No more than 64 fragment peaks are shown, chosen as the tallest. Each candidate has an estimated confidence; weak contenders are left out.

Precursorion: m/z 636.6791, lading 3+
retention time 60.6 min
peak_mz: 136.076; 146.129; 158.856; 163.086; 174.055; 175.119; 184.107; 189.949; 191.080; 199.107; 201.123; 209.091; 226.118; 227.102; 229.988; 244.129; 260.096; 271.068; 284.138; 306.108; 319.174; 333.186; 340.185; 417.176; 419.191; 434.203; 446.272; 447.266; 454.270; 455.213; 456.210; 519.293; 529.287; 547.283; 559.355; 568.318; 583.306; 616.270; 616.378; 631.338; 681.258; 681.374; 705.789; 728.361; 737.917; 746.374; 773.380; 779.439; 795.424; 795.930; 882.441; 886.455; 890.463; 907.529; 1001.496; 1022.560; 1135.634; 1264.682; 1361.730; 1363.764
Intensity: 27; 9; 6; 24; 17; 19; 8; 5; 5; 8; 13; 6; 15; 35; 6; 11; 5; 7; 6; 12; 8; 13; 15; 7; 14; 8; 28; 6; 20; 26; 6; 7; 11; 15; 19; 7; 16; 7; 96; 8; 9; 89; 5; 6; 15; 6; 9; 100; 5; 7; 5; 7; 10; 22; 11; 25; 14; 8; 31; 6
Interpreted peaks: 175.119 y1 +R, 333.186 y3 +SA, 446.272 y4 +I, 559.355 y5 +I, 616.378 y6 +G, 779.439 y7 +Y, 907.529 y8 +K, 454.270 y8 2+, 1022.560 y9 +D, 1135.634 y10 +L, 568.318 y10 2+, 1264.682 y11 +E, 1361.730 y12 +P, 681.374 y12 2+, 737.917 y13 2+ +I, 795.424 y14 2+ +D, 890.463 y15 2+ +W(kyn), 319.174 b2 +KW(kyn), 434.203 b3 +D, 547.283 b4 +I, 773.380 b6 +PE, 886.455 b7 +L, 1001.496 b8 +D, 417.176 b3-NH3, 209.091 b3-NH3 2+, 529.287 b4-H2O, 519.293 a4, 199.107 int(PE-CO), 201.123 int(IS), 227.102 int(PE), 244.129 int(DK), 306.108 int(W(kyn)D), 340.185 int(IPE), 419.191 int(W(kyn)DI), 455.213 int(DIPE), 583.306 int(PELDK), 746.374 int(PELDKY), 136.076 imm(Y), 795.930 y14 2+ M+1
Match: KW(kyn)DIPELDKYGIISAR - 90%
Monoisotopic mass: 1907.0153 Da
Mass error: +0.1 ppm
Explained intensity: 82%
Observed mass: 1907.015 Da
Residues whose order the peaks leave open: S14-A15

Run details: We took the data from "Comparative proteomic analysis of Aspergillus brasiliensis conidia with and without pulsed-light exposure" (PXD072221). Species sampled: Aspergillus brasiliensis CBS 101740. Sample details: strain: CBS 101740; material: conidia; treatment: untreated control; dose: 0 J/cm2. For digestion, trypsin was used. The mass spectrometer used for acquisition was Q Exactive HF.